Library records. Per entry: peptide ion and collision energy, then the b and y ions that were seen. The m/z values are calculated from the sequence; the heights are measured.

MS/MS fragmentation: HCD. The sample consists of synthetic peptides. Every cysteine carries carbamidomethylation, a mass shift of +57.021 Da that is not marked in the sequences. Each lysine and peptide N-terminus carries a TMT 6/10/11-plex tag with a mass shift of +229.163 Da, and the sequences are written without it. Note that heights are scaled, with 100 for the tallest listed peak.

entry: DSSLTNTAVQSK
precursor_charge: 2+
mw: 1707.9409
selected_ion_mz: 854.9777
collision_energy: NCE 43
peaks:
  345.197: 79  # b1+
  376.276: 50  # y1+
  432.229: 47  # b2+
  463.308: 70  # y2+
  519.261: 100  # b3+
  591.366: 54  # y3+
  632.345: 56  # b4+
  690.435: 30  # y4+
  733.393: 39  # b5+
  761.472: 19  # y5+
  847.436: 46  # b6+
  862.520: 13  # y6+
  948.484: 32  # b7+
  976.562: 7  # y7+
  1019.521: 30  # b8+
  1077.610: 9  # y8+
  1118.589: 13  # b9+
  1246.648: 4  # b10+

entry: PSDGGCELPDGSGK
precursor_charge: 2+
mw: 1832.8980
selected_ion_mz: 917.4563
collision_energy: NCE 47
peaks:
  327.223: 4  # b1+
  376.276: 29  # y1+
  414.255: 25  # b2+
  433.297: 27  # y2+
  520.329: 10  # y3+
  529.282: 100  # b3+
  577.351: 58  # y4+
  586.303: 14  # b4+
  643.325: 18  # b5+
  692.378: 7  # y5+
  789.430: 22  # y6+
  803.356: 21  # b6+
  902.514: 3  # y7+
  932.398: 20  # b7+
  1045.482: 2  # b8+

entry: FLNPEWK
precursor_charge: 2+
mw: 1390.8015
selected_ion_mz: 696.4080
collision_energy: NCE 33
peaks:
  376.276: 42  # y1+
  377.239: 86  # b1+
  394.729: 5  # y4++
  490.323: 57  # b2+
  562.355: 51  # y2+
  604.366: 100  # b3+
  691.398: 9  # y3+
  701.418: 3  # b4+
  788.450: 95  # y4+
  830.461: 23  # b5+
  902.493: 29  # y5+
  1015.577: 20  # y6+

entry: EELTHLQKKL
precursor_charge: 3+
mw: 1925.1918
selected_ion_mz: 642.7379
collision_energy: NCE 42
peaks:
  132.102: 8  # y1+
  359.213: 56  # b1+
  420.227: 10  # b5++
  423.812: 8  # y3++
  487.842: 29  # y4++
  488.255: 78  # b2+
  489.360: 41  # y2+
  544.384: 23  # y5++
  601.339: 69  # b3+
  612.913: 29  # y6++
  663.437: 23  # y7++
  702.387: 100  # b4+
  719.427: 23  # b8++
  784.500: 12  # y9++
  839.446: 47  # b5+
  846.618: 15  # y3+
  952.530: 21  # b6+
  974.676: 24  # y4+
  1080.589: 17  # b7+
  1087.760: 21  # y5+
  1224.819: 11  # y6+